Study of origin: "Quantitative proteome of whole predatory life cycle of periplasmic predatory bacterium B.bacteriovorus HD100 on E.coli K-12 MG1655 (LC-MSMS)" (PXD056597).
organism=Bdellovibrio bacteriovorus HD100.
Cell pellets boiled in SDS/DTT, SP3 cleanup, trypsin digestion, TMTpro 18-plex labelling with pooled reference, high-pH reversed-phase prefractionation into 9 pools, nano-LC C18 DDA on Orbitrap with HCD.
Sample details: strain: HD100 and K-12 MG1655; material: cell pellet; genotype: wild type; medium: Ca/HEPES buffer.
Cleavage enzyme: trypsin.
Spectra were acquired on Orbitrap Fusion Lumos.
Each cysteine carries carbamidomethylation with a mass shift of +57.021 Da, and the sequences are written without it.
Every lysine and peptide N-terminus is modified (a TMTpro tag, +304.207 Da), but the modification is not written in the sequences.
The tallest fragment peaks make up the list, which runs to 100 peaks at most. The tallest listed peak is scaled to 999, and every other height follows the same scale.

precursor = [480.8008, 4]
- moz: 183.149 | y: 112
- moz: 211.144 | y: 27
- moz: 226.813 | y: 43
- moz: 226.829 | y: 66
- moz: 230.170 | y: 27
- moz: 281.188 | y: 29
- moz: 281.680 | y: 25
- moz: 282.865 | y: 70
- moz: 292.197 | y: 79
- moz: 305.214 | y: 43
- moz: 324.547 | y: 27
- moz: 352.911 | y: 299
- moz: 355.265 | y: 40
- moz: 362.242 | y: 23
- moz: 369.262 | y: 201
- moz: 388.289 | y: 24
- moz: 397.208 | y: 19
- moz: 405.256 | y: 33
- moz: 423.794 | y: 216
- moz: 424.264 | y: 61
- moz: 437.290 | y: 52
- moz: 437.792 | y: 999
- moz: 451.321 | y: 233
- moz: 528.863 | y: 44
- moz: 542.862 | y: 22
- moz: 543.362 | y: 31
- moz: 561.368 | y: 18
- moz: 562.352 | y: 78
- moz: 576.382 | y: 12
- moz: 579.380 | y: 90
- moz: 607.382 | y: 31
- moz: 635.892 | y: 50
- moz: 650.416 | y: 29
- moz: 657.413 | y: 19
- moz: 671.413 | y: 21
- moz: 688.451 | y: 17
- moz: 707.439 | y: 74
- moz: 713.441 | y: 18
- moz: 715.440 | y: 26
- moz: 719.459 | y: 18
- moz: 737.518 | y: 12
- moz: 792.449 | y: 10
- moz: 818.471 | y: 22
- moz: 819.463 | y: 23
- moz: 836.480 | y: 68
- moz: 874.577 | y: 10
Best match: KHPIEGAQK 99%
Modified residues: only the fixed ones | Elemental formula: C68[13C]21H149N17[15N]6O22 | Precursor mass error: -1.7 ppm | Measured neutral mass: 1919.174 Da
Peak identities: 437.792: b2++, 451.321: y1+, 369.262: b1++, 183.149: PI-CO internal, 579.380: y2+, 292.197: b2+++, 562.352: y2-NH3+, 707.439: y4+, 836.480: y5+, 424.264: b6+++, 635.892: b6++, 305.214: tag ion, 405.256: b5+++, 607.382: b5++, 650.416: y3+, 211.144: PI internal, 324.547: b3+++, 281.680: y2-NH3++, 362.242: b4+++, 818.471: y5-H2O+, 542.862: b4++, 671.413: b7++, 397.208: PIEG internal, 561.368: y2-H2O+, 737.518: b1+, 874.577: b2+